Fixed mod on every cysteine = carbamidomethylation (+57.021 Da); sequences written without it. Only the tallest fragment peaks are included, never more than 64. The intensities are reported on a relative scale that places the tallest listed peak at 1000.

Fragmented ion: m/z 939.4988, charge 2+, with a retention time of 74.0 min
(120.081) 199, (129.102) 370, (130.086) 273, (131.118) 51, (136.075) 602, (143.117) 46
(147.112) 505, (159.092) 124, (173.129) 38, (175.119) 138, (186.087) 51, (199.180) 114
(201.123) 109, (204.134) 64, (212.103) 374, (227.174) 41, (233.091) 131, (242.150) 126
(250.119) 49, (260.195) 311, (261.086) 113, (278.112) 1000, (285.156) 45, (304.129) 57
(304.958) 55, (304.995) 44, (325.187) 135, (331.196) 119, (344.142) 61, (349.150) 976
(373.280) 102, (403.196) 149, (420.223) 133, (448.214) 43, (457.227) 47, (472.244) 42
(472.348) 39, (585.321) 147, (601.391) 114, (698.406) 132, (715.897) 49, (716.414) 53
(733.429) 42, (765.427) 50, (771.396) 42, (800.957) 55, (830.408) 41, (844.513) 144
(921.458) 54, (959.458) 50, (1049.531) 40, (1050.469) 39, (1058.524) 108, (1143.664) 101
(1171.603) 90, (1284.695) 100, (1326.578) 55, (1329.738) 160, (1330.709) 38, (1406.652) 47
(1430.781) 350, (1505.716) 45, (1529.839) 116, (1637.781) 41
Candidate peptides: {"YNAVTGEWLKDEVLIK": "99%"}
Modifications: none
Formula: C87H136N20O26
Monoisotopic mass: 1876.9935 Da
Protein match: Eukaryotic elongation factor 2 kinase (Eef2k, O08796)
Species: Mus musculus
Observed mass: 1876.983 Da
Residues whose order the peaks leave open: Y1-N2, G6-E7, W8-L9
Peak annotations: 129.102: y1-H2O, 130.086: y1-NH3, 136.075: imm Y, 147.112: y1, 159.092: imm W, 173.129: int VT-CO, 186.087: int NA, 199.180: int LI-CO, 201.123: int VT, 227.174: int LI, 250.119: a2, 260.195: y2, 261.086: b2-NH3, 278.112: b2, 285.156: int NAV, 344.142: int DEV, 349.150: b3, 373.280: y3, 420.223: a4, 448.214: b4, 457.227: int DEVL, 472.348: y4, 601.391: y5, 698.406: y6-H2O, 715.897: y12++, 716.414: y6, 765.427: y13++, 800.957: y14++, 844.513: y7, 1143.664: y9, 1329.738: y11, 1406.652: b12, 1430.781: y12, 1505.716: b13, 1529.839: y13

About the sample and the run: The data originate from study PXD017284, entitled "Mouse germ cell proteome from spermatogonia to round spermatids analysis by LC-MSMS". This sample is of Mus musculus origin. Recorded for this sample: material: male germ cells; fraction: fraction 3. The proteins were cleaved with trypsin. Fragment spectra were generated by HCD and measured on Q Exactive HF.